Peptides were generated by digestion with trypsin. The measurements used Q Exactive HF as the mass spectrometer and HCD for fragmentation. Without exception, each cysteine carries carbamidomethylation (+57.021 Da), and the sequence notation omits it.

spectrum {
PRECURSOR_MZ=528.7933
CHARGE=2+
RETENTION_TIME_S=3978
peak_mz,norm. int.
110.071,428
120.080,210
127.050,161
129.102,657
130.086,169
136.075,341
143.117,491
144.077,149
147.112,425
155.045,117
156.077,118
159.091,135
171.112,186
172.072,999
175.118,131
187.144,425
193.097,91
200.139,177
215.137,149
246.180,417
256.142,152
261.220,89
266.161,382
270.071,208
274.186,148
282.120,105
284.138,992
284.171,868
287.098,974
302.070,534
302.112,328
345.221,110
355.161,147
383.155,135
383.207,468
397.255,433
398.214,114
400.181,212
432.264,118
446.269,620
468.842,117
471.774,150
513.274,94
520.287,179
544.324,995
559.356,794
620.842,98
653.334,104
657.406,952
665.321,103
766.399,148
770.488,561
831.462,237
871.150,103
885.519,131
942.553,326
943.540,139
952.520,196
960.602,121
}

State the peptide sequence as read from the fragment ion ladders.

Precursor neutral mass is 1055.572 Da (m/z 528.7933, charge state 2+).

y fragments, read from the C-terminus, starting with one water and one proton (19.018):
y1 147.112: +128.094 = K
y2 284.171: +137.059 = H
y3 397.255: +113.084 = L/I
y4 544.324: +147.069 = F
y5 657.406: +113.082 = L/I
y6 770.488: +113.082 = L/I
y7 885.519: +115.031 = D
Step from the final y ion to the whole peptide (MH+): 171.06 = possibly G + N (order not shown)

b series | from N-terminus | start H+ (1.007):
b2 172.072: +171.065 = possibly G + N (order not shown)
b3 287.098: +115.026 = D
b4 400.181: +113.083 = L/I

Partial sequence: [171.065]DLLFLHK. Mass does not tell L from I, so L stands for either.

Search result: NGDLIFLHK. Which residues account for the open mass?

The gap of 171.065 is NG, calculated 171.064.
Calculated mass 1055.576 Da; observed 1055.572 Da.

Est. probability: 99%
Peak assignments: [(110.071, "imm. H"), (120.080, "imm. F"), (129.102, "y1-H2O"), (130.086, "y1-NH3"), (144.077, "a2"), (147.112, "y1"), (155.045, "b2-NH3"), (172.072, "b2"), (266.161, "y2-H2O"), (270.071, "b3-NH3"), (284.171, "y2"), (287.098, "b3"), (383.155, "b4-NH3"), (397.255, "y3"), (400.181, "b4"), (471.774, "y8++"), (520.287, "precursor-NH3++"), (544.324, "y4"), (657.406, "y5"), (770.488, "y6"), (885.519, "y7")]